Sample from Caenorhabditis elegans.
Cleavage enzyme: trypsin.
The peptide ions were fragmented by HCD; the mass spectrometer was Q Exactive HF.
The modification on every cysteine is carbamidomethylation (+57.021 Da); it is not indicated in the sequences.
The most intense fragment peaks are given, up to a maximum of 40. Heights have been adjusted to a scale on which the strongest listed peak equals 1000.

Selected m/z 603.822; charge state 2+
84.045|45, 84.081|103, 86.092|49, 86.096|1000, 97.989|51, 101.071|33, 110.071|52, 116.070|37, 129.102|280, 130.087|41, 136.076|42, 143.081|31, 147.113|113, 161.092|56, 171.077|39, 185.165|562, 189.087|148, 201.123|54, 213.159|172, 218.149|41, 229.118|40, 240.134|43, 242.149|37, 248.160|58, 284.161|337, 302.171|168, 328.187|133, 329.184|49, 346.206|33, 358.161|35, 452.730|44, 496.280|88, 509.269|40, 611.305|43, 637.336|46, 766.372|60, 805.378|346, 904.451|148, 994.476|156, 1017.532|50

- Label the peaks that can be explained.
  218.149 y2+ | 346.206 y3+ | 637.336 y5+ | 766.372 y6+ | 994.476 y8+ | 213.159 b2+ | 328.187 b3+ | 201.123 y2-NH3+ | 329.184 y3-NH3+ | 185.165 a2+ | 229.118 internal-DI | 358.161 internal-DIE | 84.045 immonium E-H2O | 84.081 immonium K-NH3 | 86.096 immonium L/I | 101.071 immonium Q | 136.076 immonium Y

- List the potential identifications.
  #1 LVDIEYQQKA (0.99)